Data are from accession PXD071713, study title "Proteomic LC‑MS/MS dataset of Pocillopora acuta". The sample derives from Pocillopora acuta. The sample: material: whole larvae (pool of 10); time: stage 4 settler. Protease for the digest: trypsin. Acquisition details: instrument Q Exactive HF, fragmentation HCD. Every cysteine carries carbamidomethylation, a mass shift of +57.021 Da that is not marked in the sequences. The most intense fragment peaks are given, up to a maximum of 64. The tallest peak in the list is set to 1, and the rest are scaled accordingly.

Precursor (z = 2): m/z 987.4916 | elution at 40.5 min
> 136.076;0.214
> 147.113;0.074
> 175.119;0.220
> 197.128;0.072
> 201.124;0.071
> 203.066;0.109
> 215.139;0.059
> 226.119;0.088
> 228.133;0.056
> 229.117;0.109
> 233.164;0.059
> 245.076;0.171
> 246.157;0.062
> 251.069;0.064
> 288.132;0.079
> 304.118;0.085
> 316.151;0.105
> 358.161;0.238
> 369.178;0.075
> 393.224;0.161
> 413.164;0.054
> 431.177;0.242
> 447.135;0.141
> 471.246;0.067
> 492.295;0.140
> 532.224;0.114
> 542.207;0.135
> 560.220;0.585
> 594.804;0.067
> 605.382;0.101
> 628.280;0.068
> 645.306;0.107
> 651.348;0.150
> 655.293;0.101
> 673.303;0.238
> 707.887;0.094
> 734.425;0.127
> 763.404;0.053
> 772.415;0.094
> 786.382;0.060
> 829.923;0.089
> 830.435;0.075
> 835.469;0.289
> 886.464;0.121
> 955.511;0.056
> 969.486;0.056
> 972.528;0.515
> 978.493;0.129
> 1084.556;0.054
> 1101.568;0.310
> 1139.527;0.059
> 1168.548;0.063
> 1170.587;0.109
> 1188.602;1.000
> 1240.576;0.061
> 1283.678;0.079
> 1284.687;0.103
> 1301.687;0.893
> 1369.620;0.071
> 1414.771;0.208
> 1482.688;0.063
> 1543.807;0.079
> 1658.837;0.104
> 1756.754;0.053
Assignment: SDIDEILSEHTEIVFAR (confident, 99%)
PTMs: none
Molecular formula: C86H136N22O31
Calculated mass: 1972.9742 Da
Error: -2.8 ppm
Matched intensity: 86%
Stretches of unproven order: S1-D2
Assigned peaks: y1 = 175.119 | y2 = 246.157 | y3 = 393.224 | y4 = 492.295 | y5 = 605.382 | y6 = 734.425 | y7 = 835.469 | y8 = 972.528 | y9 = 1101.568 | y10 = 1188.602 | y10^2+ = 594.804 | y11 = 1301.687 | y11^2+ = 651.348 | y12 = 1414.771 | y12^2+ = 707.887 | y13 = 1543.807 | y13^2+ = 772.415 | y14 = 1658.837 | y14^2+ = 829.923 | y15^2+ = 886.464 | b2 = 203.066 | b3 = 316.151 | b4 = 431.177 | b5 = 560.220 | b6 = 673.303 | b7 = 786.382 | b10 = 1139.527 | b11 = 1240.576 | b12 = 1369.620 | b13 = 1482.688 | y8-NH3 = 955.511 | y9-NH3 = 1084.556 | y10-H2O = 1170.587 | y11-H2O = 1283.678 | y13-H2O^2+ = 763.404 | b4-H2O = 413.164 | b5-H2O = 542.207 | b6-H2O = 655.293 | a5 = 532.224 | a6 = 645.306 | precursor-H2O^2+ = 978.493 | internal LS = 201.124 | internal DI = 229.117 | internal DE = 245.076 | internal IDE = 358.161 | internal IDEI = 471.246 | y11-H2O isotope = 1284.687